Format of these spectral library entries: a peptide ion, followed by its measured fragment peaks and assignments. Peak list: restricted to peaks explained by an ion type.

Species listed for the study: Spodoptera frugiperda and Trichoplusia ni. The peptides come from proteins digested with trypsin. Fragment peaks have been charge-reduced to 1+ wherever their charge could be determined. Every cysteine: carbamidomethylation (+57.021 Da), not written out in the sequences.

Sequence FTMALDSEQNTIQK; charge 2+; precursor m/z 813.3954
[120.081:188] <immonium F>
[130.087:27] <y1-NH3>
[147.113:58] <y1>
[175.090:73] <internal-MA-CO>
[203.085:130] <internal-MA>
[205.101:62] <internal-TM-CO>
[221.129:257] <a2>
[231.113:325] <b2-H2O>
[233.095:84] <internal-TM>
[249.123:275] <b2>
[257.161:77] <y2-H2O>
[258.145:138] <y2-NH3>
[275.171:119] <y2>
[304.133:168] <internal-TMA>
[362.154:413] <b3-H2O>
[380.164:143] <b3>
[388.258:93] <y3>
[417.218:30] <internal-TMAL>
[423.207:59] <a4>
[431.196:48] <internal-MALD>
[433.188:32] <b4-H2O>
[451.202:173] <b4>
[460.169:33] <internal-DSEQ>
[472.280:25] <y4-NH3>
[489.303:127] <y4>
[586.317:27] <y5-NH3>
[603.347:160] <y5>
[714.386:69] <y6-NH3>
[731.408:165] <y6>
[860.450:133] <y7>
[930.454:47] <y8-NH3>
[947.480:451] <y8>
[1044.495:61] <y9-H2O>
[1045.483:123] <y9-NH3>
[1062.507:1000] <y9>
[1175.590:658] <y10>
[1229.607:57] <y11-NH3>
[1246.628:530] <y11>
[1359.657:41] <y12-H2O>
[1377.668:261] <y12>
[1478.725:29] <y13>
ID confidence: confident

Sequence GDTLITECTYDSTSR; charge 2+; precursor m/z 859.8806
[256.093:66] <b3-H2O>
[265.120:34] <internal-TY>
[274.104:226] <b3>
[369.179:51] <b4-H2O>
[387.190:72] <b4>
[450.231:157] <y4>
[989.401:200] <y8>
[1118.439:158] <y9>
[1219.489:1000] <y10>
[1332.575:226] <y11>
ID confidence: confident